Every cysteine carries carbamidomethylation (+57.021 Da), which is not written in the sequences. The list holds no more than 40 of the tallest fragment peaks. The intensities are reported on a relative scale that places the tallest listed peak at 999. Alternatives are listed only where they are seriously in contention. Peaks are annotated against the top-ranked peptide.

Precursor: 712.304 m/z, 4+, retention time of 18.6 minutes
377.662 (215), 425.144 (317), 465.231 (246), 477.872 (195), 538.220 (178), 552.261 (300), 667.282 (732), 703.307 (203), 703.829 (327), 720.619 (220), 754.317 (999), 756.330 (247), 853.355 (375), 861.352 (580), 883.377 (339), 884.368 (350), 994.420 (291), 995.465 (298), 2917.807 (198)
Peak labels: 465.231 y5; 552.261 y6; 667.282 y7; 754.317 y8; 377.662 y8^2; 883.377 y9; 425.144 b4; 538.220 b5; 853.355 b8; 861.352 b16^2
Putative peptide: GDHDLESVNTDNHGTELEESDSSSGSK
How sure: very likely, 90%
Molecular formula: C111H172N34O54
Intensity explained: 65%
Bonds covered: 9 of 26
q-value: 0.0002

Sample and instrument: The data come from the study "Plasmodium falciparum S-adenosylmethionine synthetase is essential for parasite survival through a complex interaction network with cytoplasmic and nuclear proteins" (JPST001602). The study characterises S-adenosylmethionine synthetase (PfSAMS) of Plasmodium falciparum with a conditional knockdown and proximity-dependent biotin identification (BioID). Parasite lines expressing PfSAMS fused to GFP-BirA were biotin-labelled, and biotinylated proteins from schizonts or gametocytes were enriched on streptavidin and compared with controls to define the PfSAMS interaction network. Cleavage enzyme: trypsin. Note that fragmentation was by HCD.